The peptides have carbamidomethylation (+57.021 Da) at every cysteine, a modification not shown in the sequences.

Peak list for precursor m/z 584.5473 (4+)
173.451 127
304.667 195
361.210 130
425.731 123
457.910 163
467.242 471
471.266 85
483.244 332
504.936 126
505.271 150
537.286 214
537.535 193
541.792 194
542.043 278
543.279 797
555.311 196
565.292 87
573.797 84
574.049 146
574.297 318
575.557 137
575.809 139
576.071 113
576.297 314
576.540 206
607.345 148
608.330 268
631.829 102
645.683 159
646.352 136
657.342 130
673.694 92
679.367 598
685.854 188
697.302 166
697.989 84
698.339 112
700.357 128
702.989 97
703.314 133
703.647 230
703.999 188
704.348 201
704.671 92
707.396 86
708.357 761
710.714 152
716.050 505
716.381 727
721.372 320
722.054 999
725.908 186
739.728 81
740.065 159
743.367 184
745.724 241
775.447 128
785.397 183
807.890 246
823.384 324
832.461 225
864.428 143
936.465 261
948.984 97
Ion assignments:
- b5^2, 304.667
- b6^2, 361.210
- b7^2, 425.731
- b12^3, 467.242
- b4, 471.266
- b8^2, 483.244
- b13^3, 504.936
- b13^3 13C, 505.271
- b14^3, 543.279
- b10-18^2, 574.297
- b5, 608.330
- b11^2, 631.829
- y12^2, 685.854
- b12^2, 700.357
- y6, 708.357
- y13^2, 743.367
- y14^2, 807.890
- y7, 823.384
- y15^2, 864.428
- y8, 936.465
- b17^2, 948.984
Suggested sequence: [+43.0058]-RVATHLEDLSPHLDPTAYEK [very low]

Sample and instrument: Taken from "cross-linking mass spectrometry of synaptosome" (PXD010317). Organism(s): Mus musculus. Recorded for this sample: run type: fraction series; strain: C57BL/6; material: cerebellum; extract: synaptosome fraction; treatment: DSSO cross-linking; fraction: SCX fraction 17. The sample was digested using trypsin. Instrument: LTQ Orbitrap Elite, CID.